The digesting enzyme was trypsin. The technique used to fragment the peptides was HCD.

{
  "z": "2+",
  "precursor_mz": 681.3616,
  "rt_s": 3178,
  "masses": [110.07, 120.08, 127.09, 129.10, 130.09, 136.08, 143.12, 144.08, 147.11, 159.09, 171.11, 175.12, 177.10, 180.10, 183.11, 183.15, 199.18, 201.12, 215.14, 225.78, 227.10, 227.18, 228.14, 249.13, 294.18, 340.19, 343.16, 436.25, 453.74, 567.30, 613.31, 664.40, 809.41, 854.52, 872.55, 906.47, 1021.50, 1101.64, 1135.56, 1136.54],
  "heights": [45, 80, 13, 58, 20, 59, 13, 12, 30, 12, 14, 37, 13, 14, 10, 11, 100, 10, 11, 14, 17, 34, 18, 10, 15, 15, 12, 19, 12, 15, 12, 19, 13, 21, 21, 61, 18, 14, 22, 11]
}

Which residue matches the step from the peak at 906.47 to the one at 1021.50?
The gap comes to 115.03. The residue that fits is aspartate (D), residue mass 115.03.

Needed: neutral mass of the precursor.
1360.709 Da, the result of (m/z minus 1.00728) times 2.

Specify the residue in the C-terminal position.
That is lysine (K).

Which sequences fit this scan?
* ILNDPELMAAFK	very strong, 99%

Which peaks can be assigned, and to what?
imm(F) (120.08) | y1-H2O (129.10) | y1-NH3 (130.09) | y1 (147.11) | a2 (199.18) | internal-PE (227.10) | b2 (227.18) | internal-LN (228.14) | y2 (294.18) | internal-PEL (340.19) | internal-LND (343.16) | y4 (436.25) | y8²⁺ (453.74) | y5 (567.30) | internal-PELMAA (613.31) | y7 (809.41) | y8 (906.47) | y9 (1021.50) | y10 (1135.56)

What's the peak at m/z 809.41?
m/z 809.41, ion y7, the last 7 residues (ELMAAFK), charge 1+.

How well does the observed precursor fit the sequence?
Since the calculated m/z is 681.3603, the error works out to +1.9 ppm.

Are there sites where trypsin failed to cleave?
No missed cleavages.

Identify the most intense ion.
The signal at m/z 199.18 corresponds to a2, namely the first 2 residues (IL), charge 1+, minus CO.